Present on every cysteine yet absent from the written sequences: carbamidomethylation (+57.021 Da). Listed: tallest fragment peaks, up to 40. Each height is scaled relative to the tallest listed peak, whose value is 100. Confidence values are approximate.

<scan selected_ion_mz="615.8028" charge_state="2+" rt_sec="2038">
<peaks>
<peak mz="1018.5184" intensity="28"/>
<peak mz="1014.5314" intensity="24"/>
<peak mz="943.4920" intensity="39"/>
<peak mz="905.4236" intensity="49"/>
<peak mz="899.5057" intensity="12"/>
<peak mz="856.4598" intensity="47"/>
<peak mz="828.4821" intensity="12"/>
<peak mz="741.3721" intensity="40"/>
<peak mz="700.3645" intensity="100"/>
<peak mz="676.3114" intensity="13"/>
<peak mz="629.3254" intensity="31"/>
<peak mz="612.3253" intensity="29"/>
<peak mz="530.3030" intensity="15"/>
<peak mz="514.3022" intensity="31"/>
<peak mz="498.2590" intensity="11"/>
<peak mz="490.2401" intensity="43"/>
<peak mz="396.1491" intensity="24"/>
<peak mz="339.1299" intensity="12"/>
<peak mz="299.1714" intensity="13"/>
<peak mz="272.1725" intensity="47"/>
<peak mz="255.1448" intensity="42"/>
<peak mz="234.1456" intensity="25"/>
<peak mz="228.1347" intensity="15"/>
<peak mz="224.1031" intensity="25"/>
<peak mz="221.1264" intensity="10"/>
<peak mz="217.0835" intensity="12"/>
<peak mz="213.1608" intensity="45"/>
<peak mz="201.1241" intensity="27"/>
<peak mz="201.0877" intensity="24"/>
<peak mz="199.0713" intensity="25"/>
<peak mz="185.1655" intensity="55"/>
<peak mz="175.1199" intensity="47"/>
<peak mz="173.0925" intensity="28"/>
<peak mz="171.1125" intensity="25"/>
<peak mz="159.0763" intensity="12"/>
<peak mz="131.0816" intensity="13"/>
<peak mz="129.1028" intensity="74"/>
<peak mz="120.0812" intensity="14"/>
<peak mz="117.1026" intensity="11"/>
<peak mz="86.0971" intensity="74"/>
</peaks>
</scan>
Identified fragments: 86.10 Imm-L/I, 131.08 internal SA-CO, 159.08 internal SA, 171.11 internal VA, 175.12 y_1, 199.07 b_2-H2O, 217.08 b_2, 228.13 internal GVA, 255.14 y_2-NH3, 272.17 y_2, 514.30 y_4, 629.33 y_5, 700.36 y_6, 856.46 y_8, 943.49 y_9, 1014.53 y_10
Sequences that fit:
1) ESASGVADELPR - 0.99
Formula: C50H83N15O21
Calculated mass: 1229.5888 Da
Error: +1.8 ppm
Bonds covered: 8 of 11
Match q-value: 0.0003
Measured neutral mass: 1229.591 Da

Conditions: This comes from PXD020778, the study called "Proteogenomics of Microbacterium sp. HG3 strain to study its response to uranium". Species of origin: Microbacterium sp. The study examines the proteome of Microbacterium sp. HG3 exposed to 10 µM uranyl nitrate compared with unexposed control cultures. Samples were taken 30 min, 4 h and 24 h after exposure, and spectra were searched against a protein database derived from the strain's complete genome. The sample: strain: HG3. Proteins were proteolysed with trypsin. The peptides were measured on Q Exactive HF.